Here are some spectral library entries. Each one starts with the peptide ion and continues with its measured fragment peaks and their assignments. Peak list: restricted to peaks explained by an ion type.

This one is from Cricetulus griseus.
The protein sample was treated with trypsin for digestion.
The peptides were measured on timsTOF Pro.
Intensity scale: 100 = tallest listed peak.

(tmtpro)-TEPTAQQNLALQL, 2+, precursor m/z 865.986
535.308:15 = b2
733.401:18 = b4
776.441:7 = a5
786.429:8 = b5-H2O
804.443:31 = b5
932.495:47 = b6
1174.598:47 = b8
1287.685:100 = b9
1358.717:25 = b10
Chance of being right: 99%

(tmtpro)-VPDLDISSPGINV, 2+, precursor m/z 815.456
376.291:6 = a1
382.208:8 = internal-PGIN
404.285:37 = b1
499.286:52 = y5
586.324:14 = y6
616.363:25 = b3
729.446:13 = b4
844.470:100 = b5
957.555:11 = b6
1044.589:12 = b7
1113.612:13 = b8-H2O
1131.628:19 = b8
1285.680:8 = b10
Chance of being right: 99%